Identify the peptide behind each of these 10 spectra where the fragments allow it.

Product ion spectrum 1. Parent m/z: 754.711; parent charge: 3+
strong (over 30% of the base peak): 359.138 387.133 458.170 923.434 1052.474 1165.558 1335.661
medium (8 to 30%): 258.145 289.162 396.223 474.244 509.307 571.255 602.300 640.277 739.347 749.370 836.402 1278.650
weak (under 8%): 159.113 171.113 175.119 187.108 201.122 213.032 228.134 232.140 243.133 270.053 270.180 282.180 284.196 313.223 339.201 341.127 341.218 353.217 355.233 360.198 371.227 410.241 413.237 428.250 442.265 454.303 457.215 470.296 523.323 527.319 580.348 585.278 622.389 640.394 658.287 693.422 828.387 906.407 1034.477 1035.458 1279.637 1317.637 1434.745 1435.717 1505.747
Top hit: C[Pyro-carbamidomethyl]SGVALSVAVGLLESSFQNAGGR
ID confidence: leaning
Alternative assignments: none in contention
Annotation: b4+ = 387.133, b5+ = 458.170, a4+ = 359.138, y10+ = 1052.474, y9+ = 923.434, y13+ = 1335.661, y11+ = 1165.558, y8+ = 836.402, y7+ = 749.370, y6+ = 602.300, b6+ = 571.255, y5+ = 474.244, y3+ = 289.162, b8-H2O+ = 739.347, int(SVA) = 258.145, y12+ = 1278.650, b7-H2O+ = 640.277, y4+ = 360.198, y14+ = 1434.745, int(GVAL) = 341.218, int(VALS) = 371.227, int(GVA) = 228.134, b9+ = 828.387, y10-NH3+ = 1035.458, y6-NH3+ = 585.278, int(SV) = 187.108, int(VA) = 171.113, int(LE) = 243.133, b3-H2O+ = 270.053, int(VAL) = 284.196, y9-NH3+ = 906.407, int(SV-CO) = 159.113, y5-NH3+ = 457.215, int(VAV) = 270.180, b2-H2O+ = 213.032, int(GLLE) = 413.237, y1+ = 175.119, b7+ = 658.287, int(LS) = 201.122, y2+ = 232.140

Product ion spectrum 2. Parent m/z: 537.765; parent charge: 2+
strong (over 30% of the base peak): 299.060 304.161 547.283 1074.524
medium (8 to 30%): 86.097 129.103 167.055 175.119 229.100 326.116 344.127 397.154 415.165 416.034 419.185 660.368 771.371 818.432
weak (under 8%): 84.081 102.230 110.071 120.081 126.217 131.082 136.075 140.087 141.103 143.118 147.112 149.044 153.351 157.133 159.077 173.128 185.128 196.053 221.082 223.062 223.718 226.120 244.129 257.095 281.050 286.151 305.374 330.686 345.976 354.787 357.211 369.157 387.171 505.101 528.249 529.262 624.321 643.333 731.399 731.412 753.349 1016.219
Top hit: C[Pyro-carbamidomethyl]LSAIKDER
ID confidence: leaning
Alternative assignments: none in contention
Annotation: y2+ = 304.161, parent+ = 1074.524, y4+ = 547.283, b4-H2O+ = 397.154, b7+ = 771.371, b3+ = 344.127, y5+ = 660.368, imm. L/I = 86.097, y1+ = 175.119, a2+ = 229.100, y7+ = 818.432, b4+ = 415.165, y3+ = 419.185, b3-H2O+ = 326.116, y6+ = 731.399, y5++ = 330.686, b2+ = 257.095, int(AI-CO) = 157.133, int(IKD) = 357.211, b5+ = 528.249, int(KD) = 244.129, imm. K-NH3 = 84.081, int(SA) = 159.077, y2-H2O+ = 286.151, a4+ = 387.171, int(SA-CO) = 131.082, int(AI) = 185.128, y5-NH3+ = 643.333

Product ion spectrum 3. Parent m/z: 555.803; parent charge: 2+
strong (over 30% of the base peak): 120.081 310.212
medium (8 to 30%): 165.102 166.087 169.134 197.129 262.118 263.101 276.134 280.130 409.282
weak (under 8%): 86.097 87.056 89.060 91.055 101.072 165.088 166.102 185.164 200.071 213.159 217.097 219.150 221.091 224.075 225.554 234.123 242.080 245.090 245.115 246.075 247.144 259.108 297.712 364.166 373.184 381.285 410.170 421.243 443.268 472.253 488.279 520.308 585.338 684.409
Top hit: FQPVIVFNF
ID confidence: confident
Alternative assignments: none in contention
Cleavages seen: 7 of 8
Annotation: imm. F = 120.081, int(PVI) = 310.212, int(PV) = 197.129, b2+ = 276.134, y2-H2O+ = 262.118, int(PVIV) = 409.282, y1+ = 166.087, y2+ = 280.130, int(PV-CO) = 169.134, y2-NH3+ = 263.101, imm. N = 87.056, b2-NH3+ = 259.108, b5+ = 585.338, int(VF) = 247.144, b4+ = 472.253, int(VF-CO) = 219.150, int(VI) = 213.159, y3-NH3+ = 410.170, b6+ = 684.409, int(VI-CO) = 185.164, imm. L/I = 86.097, b3+ = 373.184, imm. Q = 101.072

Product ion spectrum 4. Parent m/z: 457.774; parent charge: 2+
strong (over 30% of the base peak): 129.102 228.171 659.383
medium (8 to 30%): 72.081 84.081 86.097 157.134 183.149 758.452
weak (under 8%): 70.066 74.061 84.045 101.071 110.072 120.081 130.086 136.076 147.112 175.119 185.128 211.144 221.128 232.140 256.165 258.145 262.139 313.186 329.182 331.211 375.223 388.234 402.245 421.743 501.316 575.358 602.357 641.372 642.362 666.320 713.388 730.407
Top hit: [Carbamidomethyl]-VVGTVAVGR
ID confidence: leaning
Alternative assignments: none in contention
Annotation: a1+ = 129.102, y7+ = 659.383, a2+ = 228.171, y8+ = 758.452, imm. V = 72.081, b2+ = 256.165, y1+ = 175.119, y6+ = 602.357, y4+ = 402.245, y5+ = 501.316, y7-H2O+ = 641.372, int(GTVA) = 329.182, b3+ = 313.186, imm. T = 74.061, y7-NH3+ = 642.362, y3+ = 331.211, y2+ = 232.140, int(VGT) = 258.145

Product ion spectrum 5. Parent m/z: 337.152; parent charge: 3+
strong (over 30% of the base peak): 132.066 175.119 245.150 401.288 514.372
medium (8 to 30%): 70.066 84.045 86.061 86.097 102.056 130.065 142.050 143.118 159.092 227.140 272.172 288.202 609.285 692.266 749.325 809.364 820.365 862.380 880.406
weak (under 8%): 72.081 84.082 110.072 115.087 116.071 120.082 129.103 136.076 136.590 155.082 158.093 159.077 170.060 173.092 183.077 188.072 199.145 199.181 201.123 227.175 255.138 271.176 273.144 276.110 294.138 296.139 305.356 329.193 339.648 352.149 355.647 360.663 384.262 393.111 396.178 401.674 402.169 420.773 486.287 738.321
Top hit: EAAELWPR + a calcium ion in place of two protons (+37.947 Da) (site open)
ID confidence: fairly confident
Alternative assignments: none in contention
Annotation: y1+ = 175.119, imm. L/I = 86.097, y2+ = 272.172, y7+ = 880.406, y6+ = 809.364, imm. E-H2O = 84.045, imm. P = 70.066, y7-H2O+ = 862.380, a1+ = 102.056, imm. W = 159.092, y6-H2O++ = 396.178, y5+ = 738.321, y1-NH3+ = 158.093, y7+++ = 294.138, a2+ = 173.092, y2++ = 136.590, y5-H2O++ = 360.663, b2-H2O+ = 183.077

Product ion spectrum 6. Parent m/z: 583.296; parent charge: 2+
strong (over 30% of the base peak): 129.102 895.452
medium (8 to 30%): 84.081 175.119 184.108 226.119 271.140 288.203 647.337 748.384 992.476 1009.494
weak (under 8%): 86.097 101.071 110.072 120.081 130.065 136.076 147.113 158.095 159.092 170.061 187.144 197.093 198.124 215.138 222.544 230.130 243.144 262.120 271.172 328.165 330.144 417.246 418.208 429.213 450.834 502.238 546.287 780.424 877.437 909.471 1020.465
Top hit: [Carbamidomethyl]-VNFTTEEIR
ID confidence: leaning
Alternative assignments: none in contention
Annotation: a1+ = 129.102, y7+ = 895.452, y8+ = 1009.494, b2+ = 271.140, y6+ = 748.384, y5+ = 647.337, y2+ = 288.203, y8-NH3+ = 992.476, y1+ = 175.119, imm. F = 120.081, y4+ = 546.287, imm. L/I = 86.097, y3+ = 417.246, b3+ = 418.208, y1-NH3+ = 158.095, int(NF) = 262.120, y7-H2O+ = 877.437, a2+ = 243.144

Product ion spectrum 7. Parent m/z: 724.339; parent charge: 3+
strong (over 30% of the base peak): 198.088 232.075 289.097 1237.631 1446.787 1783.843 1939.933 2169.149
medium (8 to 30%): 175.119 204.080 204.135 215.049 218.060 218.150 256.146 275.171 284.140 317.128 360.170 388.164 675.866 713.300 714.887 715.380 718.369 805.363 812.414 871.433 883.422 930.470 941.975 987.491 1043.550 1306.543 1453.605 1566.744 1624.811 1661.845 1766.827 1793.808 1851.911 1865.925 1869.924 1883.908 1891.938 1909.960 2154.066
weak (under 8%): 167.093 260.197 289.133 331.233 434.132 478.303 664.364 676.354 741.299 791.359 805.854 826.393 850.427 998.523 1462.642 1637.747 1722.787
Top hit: AC[Carbamidomethyl]GVC[Carbamidomethyl]GTDLH[Carbamidomethyl]IHEGEFIAK
ID confidence: leaning
Alternative assignments: AC[Carbamidomethyl]GVC[Carbamidomethyl]GTDLHIHE[Carbamidomethyl]GEFIAK (doubtful)
The fragments leave the site open.
Annotation, assuming the first: y15+ = 1783.843, y17+ = 1939.933, b3+ = 289.097, b2+ = 232.075, y10+ = 1237.631, y8+ = 930.470, y15-NH3+ = 1766.827, a4+ = 360.170, y2+ = 218.150, y14++ = 812.414, int(C[Carbamidomethyl]GV) = 317.128, a2+ = 204.080, y11++ = 675.866, int(C[Carbamidomethyl]G) = 218.060, y9+ = 1043.550, b4+ = 388.164, y15-H2O++ = 883.422, y4+ = 478.303, int(C[Carbamidomethyl]GTD) = 434.132, y6+ = 664.364, y3+ = 331.233

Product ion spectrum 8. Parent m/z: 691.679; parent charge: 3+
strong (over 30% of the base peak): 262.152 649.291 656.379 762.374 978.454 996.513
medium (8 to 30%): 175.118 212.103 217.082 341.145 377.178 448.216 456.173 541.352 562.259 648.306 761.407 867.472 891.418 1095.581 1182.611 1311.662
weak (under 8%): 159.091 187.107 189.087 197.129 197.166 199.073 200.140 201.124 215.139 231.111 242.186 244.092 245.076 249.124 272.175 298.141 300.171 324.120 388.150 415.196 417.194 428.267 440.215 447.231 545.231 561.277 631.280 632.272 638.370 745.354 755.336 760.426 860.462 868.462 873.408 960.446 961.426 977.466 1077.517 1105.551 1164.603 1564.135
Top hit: KIWLDPNEVSEISNAN[Deamidated]SR
ID confidence: confident
Alternative assignments: none in contention
Cleavages seen: 15 of 17
Annotation: y2+ = 262.152, y6+ = 649.291, b8+ = 996.513, y9+ = 978.454, y7+ = 762.374, b5+ = 656.379, y8+ = 891.418, y5+ = 562.259, b11+ = 1311.662, int(PNE) = 341.145, b7+ = 867.472, b4+ = 541.352, b9+ = 1095.581, int(SE) = 217.082, y4+ = 448.216, y3+ = 377.178, int(DPNE) = 456.173, int(PN) = 212.103, y1+ = 175.118, b10+ = 1182.611, y10+ = 1077.517, y9-NH3+ = 961.426, int(NE) = 244.092, b2+ = 242.186, imm. W = 159.091, int(IS) = 201.124, int(LDPN) = 440.215, int(WLD) = 415.196, b10-H2O+ = 1164.603, int(SE-CO) = 189.087, int(IW) = 300.171, y9-H2O+ = 960.446, y8-H2O+ = 873.408, int(IW-CO) = 272.175, b5-H2O+ = 638.370, int(SE-H2O) = 199.073, y6-H2O+ = 631.280, int(SNAN[Deamidated]) = 388.150, b3+ = 428.267, int(VS) = 187.107, y5-NH3+ = 545.231, y7-NH3+ = 745.354

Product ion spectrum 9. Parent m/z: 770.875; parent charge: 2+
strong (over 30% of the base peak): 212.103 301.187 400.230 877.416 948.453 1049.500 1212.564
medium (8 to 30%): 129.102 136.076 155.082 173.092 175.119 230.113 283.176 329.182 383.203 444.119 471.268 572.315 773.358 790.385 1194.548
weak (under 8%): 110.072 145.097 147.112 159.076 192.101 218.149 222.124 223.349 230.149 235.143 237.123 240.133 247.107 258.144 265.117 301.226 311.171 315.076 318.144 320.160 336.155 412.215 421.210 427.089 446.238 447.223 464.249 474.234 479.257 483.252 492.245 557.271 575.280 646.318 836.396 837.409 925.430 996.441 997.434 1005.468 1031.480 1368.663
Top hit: ATGVYTASW[Dioxidation]TAPQR
ID confidence: fairly confident
Alternative assignments: none in contention
Cleavages seen: 11 of 13
Annotation: y10+ = 1212.564, y9+ = 1049.500, y8+ = 948.453, b3-H2O+ = 212.103, y7+ = 877.416, a4+ = 301.187, y3+ = 400.230, imm. Y = 136.076, b4+ = 329.182, b2+ = 173.092, y5+ = 572.315, y4+ = 471.268, b3+ = 230.113, y3-NH3+ = 383.203, y10-H2O+ = 1194.548, y6+ = 790.385, y1+ = 175.119, y6-NH3+ = 773.358, b2-H2O+ = 155.082, a5+ = 464.249, a2+ = 145.097, int(TGV) = 258.144, b5-H2O+ = 474.234, b4-H2O+ = 311.171, y12+ = 1368.663, int(YT) = 265.117, int(GVY) = 320.160, int(YT-CO) = 237.123, int(YTA-H2O) = 318.144, int(YT-H2O) = 247.107, b6-H2O+ = 575.280, int(TGV-H2O) = 240.133, b5+ = 492.245, int(TG) = 159.076, int(TGVY) = 421.210, b7-H2O+ = 646.318, int(YTA) = 336.155

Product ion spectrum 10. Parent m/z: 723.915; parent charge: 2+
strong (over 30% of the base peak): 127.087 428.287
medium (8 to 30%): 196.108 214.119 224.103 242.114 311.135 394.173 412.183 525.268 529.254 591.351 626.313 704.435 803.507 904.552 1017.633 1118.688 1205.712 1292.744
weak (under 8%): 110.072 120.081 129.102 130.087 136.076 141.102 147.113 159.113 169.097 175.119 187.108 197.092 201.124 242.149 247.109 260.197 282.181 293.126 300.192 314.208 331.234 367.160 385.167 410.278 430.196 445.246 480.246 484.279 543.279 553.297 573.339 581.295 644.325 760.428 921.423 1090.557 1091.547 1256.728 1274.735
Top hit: [Carbamidomethyl]-PSSTLTVLYPALK
ID confidence: leaning
Alternative assignments: none in contention
Annotation: a1+ = 127.087, y4+ = 428.287, b4-H2O+ = 412.183, a2+ = 214.119, y8+ = 904.552, b2+ = 242.114, y11+ = 1205.712, y5+ = 591.351, b3-H2O+ = 311.135, y12+ = 1292.744, y6+ = 704.435, b6-H2O+ = 626.313, y7+ = 803.507, y9+ = 1017.633, b2-H2O+ = 224.103, b5-H2O+ = 525.268, y10+ = 1118.688, int(PA) = 169.097, int(PAL) = 282.181, y2+ = 260.197, y1+ = 147.113, imm. Y = 136.076, b4+ = 430.196, y1-H2O+ = 129.102, y3-NH3+ = 314.208, b6+ = 644.325, int(TV) = 201.124, y3+ = 331.234, int(PA-CO) = 141.102, int(LYPA) = 445.246, y4-H2O+ = 410.278, y1-NH3+ = 130.087, y12-H2O+ = 1274.735, b5+ = 543.279

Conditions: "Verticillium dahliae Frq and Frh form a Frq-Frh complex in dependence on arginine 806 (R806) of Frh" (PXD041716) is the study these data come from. The biological source of the sample is Verticillium dahliae JR2. Digestion protease: trypsin. Spectra were acquired on Q Exactive HF. Fragment m/z values are singly charged equivalents where a charge could be assigned, and as recorded otherwise.